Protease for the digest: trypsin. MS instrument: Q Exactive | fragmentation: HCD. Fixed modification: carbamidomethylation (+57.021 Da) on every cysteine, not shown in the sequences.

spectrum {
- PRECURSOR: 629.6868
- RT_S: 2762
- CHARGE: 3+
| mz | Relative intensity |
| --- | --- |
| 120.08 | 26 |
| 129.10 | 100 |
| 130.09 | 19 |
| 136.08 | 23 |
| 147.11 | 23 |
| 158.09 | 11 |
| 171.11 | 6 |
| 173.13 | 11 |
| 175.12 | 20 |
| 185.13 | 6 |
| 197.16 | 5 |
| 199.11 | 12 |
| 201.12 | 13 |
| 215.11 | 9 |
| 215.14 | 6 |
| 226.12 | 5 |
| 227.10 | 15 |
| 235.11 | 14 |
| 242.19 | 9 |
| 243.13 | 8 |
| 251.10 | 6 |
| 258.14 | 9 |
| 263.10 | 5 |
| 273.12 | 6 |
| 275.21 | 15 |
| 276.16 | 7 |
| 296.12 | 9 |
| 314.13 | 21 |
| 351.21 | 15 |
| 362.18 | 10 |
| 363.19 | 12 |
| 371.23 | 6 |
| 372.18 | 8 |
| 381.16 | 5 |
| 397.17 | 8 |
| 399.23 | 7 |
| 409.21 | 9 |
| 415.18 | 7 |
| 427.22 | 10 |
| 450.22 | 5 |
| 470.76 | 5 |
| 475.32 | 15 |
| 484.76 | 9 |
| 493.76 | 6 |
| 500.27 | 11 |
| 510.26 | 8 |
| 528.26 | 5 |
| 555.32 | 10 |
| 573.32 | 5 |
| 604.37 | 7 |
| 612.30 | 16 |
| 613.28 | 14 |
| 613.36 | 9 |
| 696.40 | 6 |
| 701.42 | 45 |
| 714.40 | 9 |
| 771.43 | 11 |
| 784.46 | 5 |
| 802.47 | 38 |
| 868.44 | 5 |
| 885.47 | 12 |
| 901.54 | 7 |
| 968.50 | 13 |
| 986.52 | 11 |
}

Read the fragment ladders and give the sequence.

Precursor neutral mass is 1886.039 Da (m/z 629.6868, charge state 3+).

For the y series, read from the C-terminus and start from water plus a proton (19.018):
y1 147.11: +128.09 = K
y2 275.21: +128.10 = K
y4 475.32: +200.11 = maybe L/I + S, or T + V; order not shown
y5 604.37: +129.05 = E
y6 701.42: +97.05 = P
y7 802.47: +101.05 = T
y8 901.54: +99.07 = V
Delta (MH+ - last y): 985.51 = a gap of unknown composition

The b ladder begins at 1.007 (a proton) and is read from the N-terminus:
b2 242.19: +241.18 = maybe K + L/I; order not shown
b3 371.23: +129.04 = E
b4 500.27: +129.04 = E
b5 613.36: +113.09 = L/I
b6 714.40: +101.04 = T
b7 771.43: +57.03 = G
b8 885.47: +114.04 = N
b9 986.52: +101.05 = T

That gives {241.18}EELTGNTVTPE{200.11}KK; these steps do not settle the rest. L = Leu or Ile.

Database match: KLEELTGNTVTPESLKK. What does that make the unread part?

241.18: KL, 241.179 by calculation
200.11: SL, 200.116 by calculation
Whole peptide: calculated 1886.036 Da, measured 1886.039.

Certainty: confident
Peak assignments:
147.11	y1
275.21	y2
475.32	y4
604.37	y5
701.42	y6
351.21	y6(2+)
802.47	y7
901.54	y8
242.19	b2
371.23	b3
500.27	b4
613.36	b5
714.40	b6
771.43	b7
885.47	b8
986.52	b9
493.76	b9(2+)
129.10	y1-18
130.09	y1-17
784.46	y7-18
696.40	b6-18
868.44	b8-17
968.50	b9-18
484.76	b9-18(2+)
273.12	int TGN
296.12	int PES-18
314.13	int PES
372.18	int LEE
399.23	int TVTP
415.18	int TPES
427.22	int VTPE
555.32	int PESLK